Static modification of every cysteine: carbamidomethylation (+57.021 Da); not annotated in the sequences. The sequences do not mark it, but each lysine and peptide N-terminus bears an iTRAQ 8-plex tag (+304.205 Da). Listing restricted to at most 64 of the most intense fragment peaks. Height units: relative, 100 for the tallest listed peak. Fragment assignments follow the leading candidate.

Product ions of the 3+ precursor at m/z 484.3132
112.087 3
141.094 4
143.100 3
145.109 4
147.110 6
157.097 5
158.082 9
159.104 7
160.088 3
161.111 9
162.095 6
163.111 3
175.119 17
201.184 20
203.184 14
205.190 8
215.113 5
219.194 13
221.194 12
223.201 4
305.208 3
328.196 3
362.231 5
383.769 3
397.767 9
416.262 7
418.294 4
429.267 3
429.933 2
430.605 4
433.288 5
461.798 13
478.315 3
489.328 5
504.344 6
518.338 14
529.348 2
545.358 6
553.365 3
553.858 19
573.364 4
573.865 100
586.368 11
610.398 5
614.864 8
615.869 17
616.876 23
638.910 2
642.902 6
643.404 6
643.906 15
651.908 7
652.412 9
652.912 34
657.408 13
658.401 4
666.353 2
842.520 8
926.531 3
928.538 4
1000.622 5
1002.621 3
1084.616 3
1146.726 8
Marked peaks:
175.119 y1 +R
416.262 y4 +ALG
529.348 y5 +I
586.368 y6 +G
657.408 y7 +A
545.358 y8^2 +K
362.231 b1 +G
397.767 b2^2 +K
433.288 b3^2 +A
461.798 b4^2 +G
518.338 b5^2 +I
553.858 b6^2 +A
610.398 b7^2 +L
638.910 b8^2 +G
215.113 y2-NH3
328.196 y3-NH3
478.315 parent-H2O^3
112.087 imm. R-NH3
Shortlist:
- GKAGIALGR [99%]
Bonds covered: 8 of 8
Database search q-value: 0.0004
Precursor neutral mass: 1449.918 Da

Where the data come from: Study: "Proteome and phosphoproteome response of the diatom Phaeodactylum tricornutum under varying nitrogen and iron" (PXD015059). The sample was taken from Phaeodactylum tricornutum. Cleavage enzyme: trypsin. Spectra from LTQ Orbitrap Velos.